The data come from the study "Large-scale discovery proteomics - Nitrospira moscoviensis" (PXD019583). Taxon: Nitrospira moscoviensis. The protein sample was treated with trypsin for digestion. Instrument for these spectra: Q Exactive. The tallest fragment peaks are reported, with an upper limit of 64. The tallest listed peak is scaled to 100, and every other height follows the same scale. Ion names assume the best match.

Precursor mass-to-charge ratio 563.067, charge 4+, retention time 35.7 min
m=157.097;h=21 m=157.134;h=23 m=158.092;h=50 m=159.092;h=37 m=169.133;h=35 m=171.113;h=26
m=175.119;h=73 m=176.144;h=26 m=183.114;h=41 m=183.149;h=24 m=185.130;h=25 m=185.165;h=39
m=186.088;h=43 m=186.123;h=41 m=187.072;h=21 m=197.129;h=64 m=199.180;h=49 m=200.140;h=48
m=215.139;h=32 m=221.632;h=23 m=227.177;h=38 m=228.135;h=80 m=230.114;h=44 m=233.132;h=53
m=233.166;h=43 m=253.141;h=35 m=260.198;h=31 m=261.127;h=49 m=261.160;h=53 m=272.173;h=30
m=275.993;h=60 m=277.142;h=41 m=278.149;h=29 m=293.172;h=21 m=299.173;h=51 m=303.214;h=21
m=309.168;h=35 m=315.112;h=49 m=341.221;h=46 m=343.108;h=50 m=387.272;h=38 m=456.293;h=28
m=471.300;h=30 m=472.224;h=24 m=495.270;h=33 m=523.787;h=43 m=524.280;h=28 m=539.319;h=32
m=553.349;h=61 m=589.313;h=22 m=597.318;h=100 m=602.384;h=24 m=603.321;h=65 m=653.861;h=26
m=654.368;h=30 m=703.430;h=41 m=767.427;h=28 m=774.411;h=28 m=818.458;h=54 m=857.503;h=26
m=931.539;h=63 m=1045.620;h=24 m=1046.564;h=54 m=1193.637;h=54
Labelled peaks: 260.198 [y2 +IK], 774.411 [y6], 495.270 [y8++ +SK], 1046.564 [y9 +G], 523.787 [y9++], 1193.637 [y10 +F], 597.318 [y10++], 653.861 [y11++ +I], 767.427 [y13++ +NL], 261.127 [b2 +M(ox)L], 603.321 [b5 +TQL], 197.129 [b2-CH4SO], 472.224 [b4-H2O], 539.319 [b5-CH4SO], 233.132 [a2], 341.221 [int. LLN], 654.368 [y11++ isotope]
Match: M(ox)LTQLLNLIFGSKNDREIK (near certain)
PTMs: oxidation on M1
Molecular formula: C99H169N27O30S
Explained intensity: 30%
Bonds covered: 9 of 18
Taxon: Nitrospira moscoviensis
Neutral mass: 2248.239 Da
Order taken from the database: M1-L2, T3-L5, N7-L8, S12-K13, N14-E17, I18-K19